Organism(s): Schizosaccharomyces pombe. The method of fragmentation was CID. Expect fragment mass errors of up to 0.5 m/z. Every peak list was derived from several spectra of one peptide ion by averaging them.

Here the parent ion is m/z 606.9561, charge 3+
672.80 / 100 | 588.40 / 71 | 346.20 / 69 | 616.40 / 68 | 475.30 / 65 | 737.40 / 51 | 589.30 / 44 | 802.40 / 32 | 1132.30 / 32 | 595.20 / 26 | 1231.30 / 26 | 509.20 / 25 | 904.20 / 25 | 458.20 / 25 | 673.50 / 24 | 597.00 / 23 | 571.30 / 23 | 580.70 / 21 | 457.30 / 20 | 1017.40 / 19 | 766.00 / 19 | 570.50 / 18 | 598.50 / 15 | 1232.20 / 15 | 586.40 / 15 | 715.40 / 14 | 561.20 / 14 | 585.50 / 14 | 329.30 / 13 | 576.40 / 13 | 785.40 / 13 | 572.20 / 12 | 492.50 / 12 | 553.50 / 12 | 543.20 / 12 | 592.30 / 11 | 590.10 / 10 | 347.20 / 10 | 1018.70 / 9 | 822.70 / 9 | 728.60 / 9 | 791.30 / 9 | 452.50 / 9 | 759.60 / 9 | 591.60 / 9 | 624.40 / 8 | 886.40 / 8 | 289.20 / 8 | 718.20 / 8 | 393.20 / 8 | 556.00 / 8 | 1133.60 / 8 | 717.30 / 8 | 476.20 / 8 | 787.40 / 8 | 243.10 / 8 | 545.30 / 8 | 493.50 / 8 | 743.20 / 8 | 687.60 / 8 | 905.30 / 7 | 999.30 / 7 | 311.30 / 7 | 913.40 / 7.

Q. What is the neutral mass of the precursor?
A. 1817.846 Da, where the mass equals 3 times (m/z − 1.00728).

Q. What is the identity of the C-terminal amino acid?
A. R, arginine.

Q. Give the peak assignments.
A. y(2) = 289.20, y(3) = 346.20, y(4) = 475.30, y(5) = 588.40, y(6) = 687.60, y(7) = 802.40, b(5) = 561.20, b(7) = 791.30, b(8) = 904.20, b(9) = 1017.40, b(9)++ = 509.20, b(10) = 1132.30, b(11)++ = 616.40, b(12)++ = 672.80, b(14)++ = 766.00, b(15)++ = 822.70, y(5)-NH3 = 571.30, y(7)-NH3 = 785.40, b(5)-H2O = 543.20, b(9)-H2O = 999.30, y(8)++ or y(4)-NH3 = 458.20, y(4) 13C = 476.20, b(8) 13C = 905.30

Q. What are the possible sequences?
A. C[Carbamidomethyl]DATIDDLIDVLEGNR (0.99)

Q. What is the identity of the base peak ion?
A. Peak m/z 672.80 -> b(12)++: the first 12 residues (CDATIDDLIDVL), charge 2+.